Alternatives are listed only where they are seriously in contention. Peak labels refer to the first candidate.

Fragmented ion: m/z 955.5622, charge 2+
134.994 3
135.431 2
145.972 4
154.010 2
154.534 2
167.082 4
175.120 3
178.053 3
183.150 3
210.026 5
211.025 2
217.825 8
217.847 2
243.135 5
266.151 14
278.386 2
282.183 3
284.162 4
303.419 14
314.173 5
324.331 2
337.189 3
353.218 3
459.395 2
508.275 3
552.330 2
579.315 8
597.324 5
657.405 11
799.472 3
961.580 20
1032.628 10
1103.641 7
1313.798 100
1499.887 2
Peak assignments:
| m/z | ion |
|---|---|
| 175.120 | y1 +R |
| 961.580 | y8 |
| 1032.628 | y9 +A |
| 1103.641 | y10 +A |
| 552.330 | y10++ |
| 1313.798 | y12 +PL |
| 657.405 | y12++ |
| 1499.887 | y14 +SV |
| 243.135 | b2 +LE |
| 314.173 | b3 +A |
| 597.324 | b6 +PSV |
| 579.315 | b6-H2O |
| 266.151 | PSV-H2O internal |
| 282.183 | PLA internal |
| 284.162 | PSV internal |
| 353.218 | PLAA internal |
Putative peptide: LEAPSVPLAAPTLSLFKR (0.90)
PTMs: none; Chemical formula: C89H148N22O24; Calculated mass: 1909.1037 Da; Matched intensity: 74%; Cleavages seen: 8 of 17; Protein: Exosome complex component 10 homolog (Dvir\GJ23053, B4M173); Position in protein: 630-647; Taxon: Drosophila virilis; Observed mass: 1909.110 Da

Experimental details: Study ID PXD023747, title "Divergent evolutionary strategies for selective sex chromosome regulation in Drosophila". The sample was prepared from Drosophila virilis. Conditions of this sample: treatment: FLAG-only control pull-down; extract: anti-FLAG affinity purification, on-bead tryptic digest. The proteins underwent trypsin digestion. Instrument used: Q Exactive HF. Fragmentation used: HCD.